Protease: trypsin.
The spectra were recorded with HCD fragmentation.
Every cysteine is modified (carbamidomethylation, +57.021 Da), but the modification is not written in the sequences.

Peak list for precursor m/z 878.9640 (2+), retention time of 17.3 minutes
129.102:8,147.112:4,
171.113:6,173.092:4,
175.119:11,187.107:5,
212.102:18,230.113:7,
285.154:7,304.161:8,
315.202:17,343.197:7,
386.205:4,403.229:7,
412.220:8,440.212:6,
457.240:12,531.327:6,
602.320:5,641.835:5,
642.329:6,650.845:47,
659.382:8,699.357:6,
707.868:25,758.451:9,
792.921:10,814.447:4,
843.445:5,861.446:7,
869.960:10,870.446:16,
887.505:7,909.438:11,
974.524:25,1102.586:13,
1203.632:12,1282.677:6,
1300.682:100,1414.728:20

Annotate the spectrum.
175.12	y1
304.16	y2
403.23	y3
531.33	y4
659.38	y5
758.45	y6
974.52	y8
1102.59	y9
1203.63	y10
602.32	y10++
1300.68	y11
650.85	y11++
1414.73	y12
707.87	y12++
792.92	y14++
843.45	y15++
173.09	b2
230.11	b3
343.20	b4
457.24	b5
386.21	y3-NH3
1282.68	y11-H2O
641.84	y11-H2O++
642.33	y11-NH3++
699.36	y12-NH3++
212.10	b3-H2O
440.21	b5-NH3
315.20	a4
869.96	precursor-H2O++
171.11	int. GL
285.15	int. GLN

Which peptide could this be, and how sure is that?
- ATGLNPTQSEVQKVER	very strong

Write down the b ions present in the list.
b2, b3, b4 and b5.